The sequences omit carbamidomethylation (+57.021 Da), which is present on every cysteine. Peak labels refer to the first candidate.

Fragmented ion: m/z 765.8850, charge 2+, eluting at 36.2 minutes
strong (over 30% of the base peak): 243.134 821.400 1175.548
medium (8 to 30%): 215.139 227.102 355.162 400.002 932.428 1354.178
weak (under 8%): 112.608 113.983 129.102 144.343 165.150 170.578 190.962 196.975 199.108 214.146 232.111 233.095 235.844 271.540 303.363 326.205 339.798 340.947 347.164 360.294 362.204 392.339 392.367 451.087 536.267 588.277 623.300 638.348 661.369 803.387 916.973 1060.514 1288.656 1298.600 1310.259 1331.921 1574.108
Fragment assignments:
- 362.204: y3 +QSK
- 536.267: y5 +SS
- 623.300: y6 +S
- 821.400: y8 +PT
- 1175.548: y11 +PEQ
- 588.277: y11^2
- 243.134: b2 +IE
- 129.102: y1-18
- 803.387: y8-18
- 932.428: y9-17
- 215.139: a2
- 199.108: PT internal
- 227.102: PE internal
- 355.162: PEQ internal
Suggested sequence: IEIPEQPTSSSQSK
ID confidence: 0.90
Modifications: none
Precursor error: -1.2 ppm
Bonds covered: 6 of 13
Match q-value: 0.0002
Measured neutral mass: 1529.755 Da
Order taken from the database: I1-E2, P4-Q6, P7-T8, Q12-K14

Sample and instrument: The sample is from Schistosoma mansoni. The sample: material: esophageal fragment of adult worm; time: adult, 45 days after mouse infection. Protease: trypsin. The spectra were recorded on Q Exactive HF.